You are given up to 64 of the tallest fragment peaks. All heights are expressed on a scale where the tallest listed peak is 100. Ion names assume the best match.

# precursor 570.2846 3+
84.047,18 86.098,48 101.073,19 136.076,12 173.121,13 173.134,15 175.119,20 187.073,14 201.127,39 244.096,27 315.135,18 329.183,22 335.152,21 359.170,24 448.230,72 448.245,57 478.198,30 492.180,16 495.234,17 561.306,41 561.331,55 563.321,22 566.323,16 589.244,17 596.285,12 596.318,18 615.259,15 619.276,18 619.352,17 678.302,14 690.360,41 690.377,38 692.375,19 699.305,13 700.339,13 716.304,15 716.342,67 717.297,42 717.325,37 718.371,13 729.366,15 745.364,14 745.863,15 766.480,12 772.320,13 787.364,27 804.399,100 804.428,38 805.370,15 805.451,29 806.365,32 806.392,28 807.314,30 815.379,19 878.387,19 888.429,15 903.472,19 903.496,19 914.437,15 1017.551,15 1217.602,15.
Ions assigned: 86.098 imm. L/I; 136.076 imm. Y; 175.119 y1; 201.127 b2; 329.183 b3; 335.152 y2; 448.230 y3; 678.302 b6; 690.360 y5; 745.863 y12-H2O 2+; 787.364 y6-NH3; 804.399 y6; 806.365 b7; 903.472 y7; 1217.602 y10
Peptide call: SLQYGEQVNEILC(cam)R
Confidence in the match: 99%
Modified residues: carbamidomethylation on C13
Precursor error: +4.1 ppm
Bond coverage: 10 of 13
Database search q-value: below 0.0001
Species: Homo sapiens
Precursor neutral mass: 1707.832 Da
Stretches of unproven order: S1-L2, G5-E6, E10-I11

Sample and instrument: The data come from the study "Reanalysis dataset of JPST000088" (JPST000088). Taxonomy: Homo sapiens. Protease used: trypsin. The instrument used was TripleTOF 5600.